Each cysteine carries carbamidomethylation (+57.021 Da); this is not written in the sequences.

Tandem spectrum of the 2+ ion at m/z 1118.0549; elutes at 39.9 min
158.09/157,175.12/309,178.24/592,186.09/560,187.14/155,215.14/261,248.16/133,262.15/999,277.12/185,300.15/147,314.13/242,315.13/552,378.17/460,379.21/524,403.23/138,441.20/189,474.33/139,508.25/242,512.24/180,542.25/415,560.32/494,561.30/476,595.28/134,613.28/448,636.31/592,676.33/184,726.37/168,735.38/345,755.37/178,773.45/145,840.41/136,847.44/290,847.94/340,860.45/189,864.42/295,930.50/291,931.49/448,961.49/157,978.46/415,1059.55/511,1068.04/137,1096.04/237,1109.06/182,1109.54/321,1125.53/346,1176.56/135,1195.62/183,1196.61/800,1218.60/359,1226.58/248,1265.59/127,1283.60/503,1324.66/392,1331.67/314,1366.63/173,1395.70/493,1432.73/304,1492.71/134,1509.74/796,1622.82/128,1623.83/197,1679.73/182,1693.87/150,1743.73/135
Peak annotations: 158.09 -> y1-NH3; 175.12 -> y1; 186.09 -> int(NA); 262.15 -> y2; 300.15 -> int(LDA); 314.13 -> b3; 441.20 -> int(PDLD); 512.24 -> int(PDLDA); 542.25 -> b5; 561.30 -> y5; 595.28 -> b6-H2O; 613.28 -> b6; 676.33 -> y6; 726.37 -> b7; 755.37 -> y14++; 840.41 -> b8; 847.44 -> y16++; 847.94 -> y16++ isotope; 860.45 -> y8; 864.42 -> b17-H2O++; 931.49 -> y9; 961.49 -> y18++; 1059.55 -> y10; 1109.06 -> precursor-H2O++; 1109.54 -> precursor-NH3++; 1176.56 -> b11; 1196.61 -> y11; 1324.66 -> y12; 1395.70 -> y13; 1492.71 -> y14-NH3; 1509.74 -> y14; 1622.82 -> y15; 1623.83 -> y15 isotope; 1693.87 -> y16
Rank 1: TPDLDAINAQHQAALDALN[Deamidated]SR, near certain, 98%
Modified residues: deamidation on N19
Elemental formula: C93H151N29O35
Explained intensity: 55%
Cleavages seen: 14 of 20
Precursor neutral mass: 2234.095 Da

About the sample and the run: Species of origin: Prevotella intermedia ATCC 25611 = DSM 20706. Experimental condition: strain: ATCC 25611. Digestion was done with trypsin. The data come from Orbitrap Fusion Lumos.